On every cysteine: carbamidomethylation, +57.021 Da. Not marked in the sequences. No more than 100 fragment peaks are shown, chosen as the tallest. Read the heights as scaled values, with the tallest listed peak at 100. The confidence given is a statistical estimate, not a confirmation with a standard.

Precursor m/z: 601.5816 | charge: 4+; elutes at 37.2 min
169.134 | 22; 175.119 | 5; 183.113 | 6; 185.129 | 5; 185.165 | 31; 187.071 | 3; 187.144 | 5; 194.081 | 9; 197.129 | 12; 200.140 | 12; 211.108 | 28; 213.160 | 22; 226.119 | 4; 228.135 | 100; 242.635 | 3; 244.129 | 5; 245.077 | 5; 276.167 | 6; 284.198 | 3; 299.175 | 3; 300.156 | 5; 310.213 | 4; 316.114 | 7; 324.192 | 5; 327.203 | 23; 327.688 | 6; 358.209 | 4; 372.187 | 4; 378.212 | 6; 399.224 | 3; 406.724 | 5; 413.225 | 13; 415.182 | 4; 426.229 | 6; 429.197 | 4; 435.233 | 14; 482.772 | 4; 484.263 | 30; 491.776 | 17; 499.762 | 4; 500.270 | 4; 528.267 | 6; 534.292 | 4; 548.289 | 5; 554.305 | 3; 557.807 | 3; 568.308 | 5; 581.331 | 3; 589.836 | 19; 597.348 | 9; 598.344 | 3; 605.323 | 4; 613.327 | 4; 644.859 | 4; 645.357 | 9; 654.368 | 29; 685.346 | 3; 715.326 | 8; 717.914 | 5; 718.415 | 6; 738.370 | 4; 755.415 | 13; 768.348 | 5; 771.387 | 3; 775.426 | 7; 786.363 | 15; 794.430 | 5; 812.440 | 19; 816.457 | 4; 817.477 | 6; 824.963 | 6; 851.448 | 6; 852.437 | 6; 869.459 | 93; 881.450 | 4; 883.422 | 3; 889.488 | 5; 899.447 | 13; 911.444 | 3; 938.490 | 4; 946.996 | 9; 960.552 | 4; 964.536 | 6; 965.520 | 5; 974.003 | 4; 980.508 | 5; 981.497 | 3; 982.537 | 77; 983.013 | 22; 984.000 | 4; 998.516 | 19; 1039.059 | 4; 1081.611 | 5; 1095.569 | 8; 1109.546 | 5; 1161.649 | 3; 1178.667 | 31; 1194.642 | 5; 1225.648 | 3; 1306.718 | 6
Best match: VQVLADEVDKQPVLGGTGIAHTR
Assignment confidence: 99%
Modified residues: none; Molecular formula: C104H175N31O34; Error: +2.3 ppm; Share of listed intensity explained: 78%; Bonds covered: 19 of 22; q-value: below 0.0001; Taxon: Photorhabdus laumondii; Stretches of unproven order: V1-Q2, L4-A5, E7-V8
Matched peaks: internal-PV-CO (169.13); y1 (175.12); internal-LA (185.13); internal-VL-CO (185.17); internal-AD (187.07); internal-PV (197.13); a2 (200.14); b2-NH3 (211.11); internal-VL (213.16); internal-QP (226.12); b2 (228.14); y4^2+ (242.64); internal-DK (244.13); internal-DE (245.08); y2 (276.17); internal-VLA (284.20); y5^2+ (299.18); internal-LAD (300.16); internal-PVL (310.21); internal-ADE (316.11); b3 (327.20); y6^2+ (327.69); internal-DKQ (372.19); y7^2+ (378.21); internal-VLAD (399.22); y8^2+ (406.72); y3 (413.23); internal-ADEV (415.18); y9-H2O^2+ (426.23); internal-LADE (429.20); y9^2+ (435.23); y10-H2O^2+ (482.77); y4 (484.26); y10^2+ (491.78); y12^2+ (589.84); y5 (597.35); y5 13C (598.34); b11^2+ (613.33); y13-H2O^2+ (644.86); y13-NH3^2+ (645.36); y6 (654.37); y14^2+ (717.91); y14^2+ 13C (718.42); b7-NH3 (738.37); y15^2+ (775.43); y8-H2O (794.43); y8 (812.44); y9-H2O (851.45); y9-NH3 (852.44); y9 (869.46); y17^2+ (889.49); y18-NH3^2+ (938.49); y18^2+ (947.00); y10-H2O (964.54); y10-NH3 (965.52); y19-NH3^2+ (974.00); y10 (982.54); y20^2+ (1039.06); y11 (1081.61); y12-NH3 (1161.65); y12 (1178.67); b11 (1225.65); y13 (1306.72)

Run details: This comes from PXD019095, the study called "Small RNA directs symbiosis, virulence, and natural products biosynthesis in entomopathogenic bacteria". organism=Photorhabdus laumondii. Enzyme used for proteolysis: trypsin. Source instrument: Q Exactive.